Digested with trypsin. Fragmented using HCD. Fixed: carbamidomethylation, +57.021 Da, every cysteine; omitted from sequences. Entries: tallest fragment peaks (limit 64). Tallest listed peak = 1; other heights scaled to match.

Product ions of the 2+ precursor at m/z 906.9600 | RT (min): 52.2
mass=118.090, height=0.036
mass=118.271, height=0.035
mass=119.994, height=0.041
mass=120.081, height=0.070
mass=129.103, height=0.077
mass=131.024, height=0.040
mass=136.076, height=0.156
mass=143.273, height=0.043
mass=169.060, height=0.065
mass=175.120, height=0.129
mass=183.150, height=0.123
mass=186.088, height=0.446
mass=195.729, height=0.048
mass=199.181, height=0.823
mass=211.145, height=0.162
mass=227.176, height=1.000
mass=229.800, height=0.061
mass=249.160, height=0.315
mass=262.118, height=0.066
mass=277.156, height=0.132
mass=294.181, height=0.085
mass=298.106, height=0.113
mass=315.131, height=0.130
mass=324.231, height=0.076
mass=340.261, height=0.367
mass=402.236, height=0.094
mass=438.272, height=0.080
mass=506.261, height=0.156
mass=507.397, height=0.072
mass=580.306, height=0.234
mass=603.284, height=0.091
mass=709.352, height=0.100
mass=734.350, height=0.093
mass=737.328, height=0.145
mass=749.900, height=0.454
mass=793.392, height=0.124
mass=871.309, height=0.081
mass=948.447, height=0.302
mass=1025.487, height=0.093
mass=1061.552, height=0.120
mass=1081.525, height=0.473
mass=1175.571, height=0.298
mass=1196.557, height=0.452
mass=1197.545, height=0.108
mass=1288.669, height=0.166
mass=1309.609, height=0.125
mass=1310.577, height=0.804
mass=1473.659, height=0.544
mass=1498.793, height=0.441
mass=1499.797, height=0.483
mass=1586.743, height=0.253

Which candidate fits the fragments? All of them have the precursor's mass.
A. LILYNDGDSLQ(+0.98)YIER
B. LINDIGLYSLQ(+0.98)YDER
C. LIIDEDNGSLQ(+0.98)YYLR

(A)
Matching b and y ions: 11 for A, 3 for B and 6 for C.

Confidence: very strong
Assigned peaks:
175.120  y1 +R
580.306  y4 +YIE
709.352  y5 +Q(+0.98)
1081.525  y9
1196.557  y10 +D
1310.577  y11 +N
1473.659  y12 +Y
737.328  y12++
1586.743  y13 +L
227.176  b2 +LI
340.261  b3 +L
199.181  a2
249.160  int. LY-CO
277.156  int. LY
136.076  immonium Y